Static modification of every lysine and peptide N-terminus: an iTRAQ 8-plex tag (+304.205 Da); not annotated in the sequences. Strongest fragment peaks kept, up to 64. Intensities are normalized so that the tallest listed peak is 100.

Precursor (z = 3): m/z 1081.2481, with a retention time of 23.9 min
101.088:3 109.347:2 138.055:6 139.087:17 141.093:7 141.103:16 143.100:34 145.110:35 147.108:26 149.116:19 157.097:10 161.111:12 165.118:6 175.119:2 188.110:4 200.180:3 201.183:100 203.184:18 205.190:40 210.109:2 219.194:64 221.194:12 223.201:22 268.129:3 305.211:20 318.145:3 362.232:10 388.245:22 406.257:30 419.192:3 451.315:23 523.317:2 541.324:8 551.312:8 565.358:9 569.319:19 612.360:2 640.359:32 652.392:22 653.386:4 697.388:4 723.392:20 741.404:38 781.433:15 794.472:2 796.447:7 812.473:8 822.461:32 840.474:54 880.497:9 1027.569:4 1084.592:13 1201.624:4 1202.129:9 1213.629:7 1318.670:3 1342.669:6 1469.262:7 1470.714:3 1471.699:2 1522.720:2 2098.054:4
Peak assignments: 451.32 (y1) | 565.36 (y2) | 652.39 (y3) | 781.43 (y4) | 880.50 (y5) | 1027.57 (y6) | 1084.59 (y7) | 1213.63 (y8) | 1342.67 (y9) | 1471.70 (y10) | 1201.62 (y16++) | 406.26 (b1) | 569.32 (b2) | 640.36 (b3) | 741.40 (b4) | 840.47 (b5) | 551.31 (b2-H2O) | 723.39 (b4-H2O) | 822.46 (b5-H2O) | 541.32 (a2) | 612.36 (a3) | 812.47 (a5) | 305.21 (intact tag) | 1202.13 (y16++ M+1)
Best candidate: TYATVPTSVNKEEEGFVESNK (very high)
Mass error: -1.8 ppm
Bond coverage: 15 of 20
Stretches of unproven order: P6-K11

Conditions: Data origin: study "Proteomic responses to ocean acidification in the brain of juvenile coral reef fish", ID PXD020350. The sample was sourced from Acanthochromis polyacanthus. The peptides come from proteins digested with trypsin. Analysis was carried out on Q Exactive HF.